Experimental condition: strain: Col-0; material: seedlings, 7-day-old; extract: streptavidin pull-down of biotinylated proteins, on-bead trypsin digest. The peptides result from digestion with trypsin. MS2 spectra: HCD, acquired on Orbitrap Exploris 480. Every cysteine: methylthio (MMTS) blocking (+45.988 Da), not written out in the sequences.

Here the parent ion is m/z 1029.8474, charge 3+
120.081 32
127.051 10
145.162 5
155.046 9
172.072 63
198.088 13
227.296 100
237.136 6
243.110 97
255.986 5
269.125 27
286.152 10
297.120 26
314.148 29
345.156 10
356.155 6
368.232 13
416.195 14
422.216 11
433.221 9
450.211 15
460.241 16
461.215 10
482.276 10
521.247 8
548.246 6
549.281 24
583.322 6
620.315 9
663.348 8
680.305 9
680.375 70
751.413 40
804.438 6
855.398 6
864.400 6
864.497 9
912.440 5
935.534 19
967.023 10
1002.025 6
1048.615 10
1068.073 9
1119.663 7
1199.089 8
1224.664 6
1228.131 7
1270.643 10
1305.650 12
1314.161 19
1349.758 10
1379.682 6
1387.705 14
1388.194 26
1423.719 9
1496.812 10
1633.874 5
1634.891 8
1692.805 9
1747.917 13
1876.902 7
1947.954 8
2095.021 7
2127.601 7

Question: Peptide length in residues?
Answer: Number of residues: 30.

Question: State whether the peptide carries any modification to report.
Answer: The answer is no.

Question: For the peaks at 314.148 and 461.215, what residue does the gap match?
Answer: The two peaks differ by 147.067; this matches phenylalanine (F), residue mass 147.068.

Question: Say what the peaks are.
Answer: 368.232: y3 +HVL, 482.276: y4 +N, 583.322: y5 +T, 680.375: y6 +P, 751.413: y7 +A, 864.497: y8 +L, 935.534: y9 +A, 1048.615: y10 +I, 1119.663: y11 +A, 1349.758: y13 +TE, 1496.812: y14 +F, 1633.874: y15 +H, 1747.917: y16 +N, 1270.643: y24++, 1314.161: y25++ +S, 1387.705: y26++ +F, 172.072: b2 +GN, 243.110: b3 +A, 314.148: b4 +A, 461.215: b5 +F, 548.246: b6 +S, 663.348: y6-NH3, 1305.650: y25-NH3++, 155.046: b2-NH3, 297.120: b4-NH3, 286.152: a4, 433.221: a5, 237.136: int. HV, 450.211: int. PTNH, 549.281: int. PTNHV, 120.081: immonium F, 1388.194: y26++ iso1, 1634.891: y15 iso1

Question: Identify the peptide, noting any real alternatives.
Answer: GNAAFSSGDFTTAINHFTEAIALAPTNHVL (0.99)